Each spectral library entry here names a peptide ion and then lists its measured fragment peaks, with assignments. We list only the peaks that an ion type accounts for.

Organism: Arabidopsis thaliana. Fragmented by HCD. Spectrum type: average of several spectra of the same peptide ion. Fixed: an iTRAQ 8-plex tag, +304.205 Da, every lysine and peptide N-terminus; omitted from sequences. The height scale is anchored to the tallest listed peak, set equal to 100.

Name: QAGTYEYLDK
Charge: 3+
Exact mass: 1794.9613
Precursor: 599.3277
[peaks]
Mz=102.0541; i=6; label=E immonium
Mz=136.0749; i=100; label=Y immonium
Mz=226.1597; i=2; label=y1²⁺
Mz=237.1214; i=3; label=TY-CO internal
Mz=265.1168; i=5; label=TY internal
Mz=293.1123; i=4; label=YE internal
Mz=305.2062; i=5; label=cleaved tag
Mz=405.2662; i=4; label=a1
Mz=433.2653; i=27; label=b1
Mz=451.3119; i=15; label=y1
Mz=504.3032; i=8; label=b2
Mz=561.3237; i=6; label=b3
Mz=566.3386; i=8; label=y2
Mz=634.3786; i=3; label=a4
Mz=644.3604; i=10; label=b4-H2O
Mz=645.3715; i=3; label=b4-H2O isotope
Mz=662.3699; i=7; label=b4
Match probability: 0.99

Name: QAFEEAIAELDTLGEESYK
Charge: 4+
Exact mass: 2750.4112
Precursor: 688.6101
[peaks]
Mz=102.0546; i=58; label=E immonium
Mz=136.0752; i=70; label=Y immonium
Mz=187.0708; i=21; label=GE internal
Mz=201.0865; i=39; label=EA internal
Mz=217.0825; i=19; label=DT internal
Mz=433.2668; i=81; label=b1
Mz=451.3138; i=100; label=y1
Mz=504.3034; i=77; label=b2
Mz=614.3768; i=25; label=y2
Mz=651.3719; i=43; label=b3
Mz=701.4108; i=27; label=y3
Mz=780.4169; i=50; label=b4
Mz=909.4589; i=61; label=b5
Mz=980.4931; i=64; label=b6
Match probability: 0.99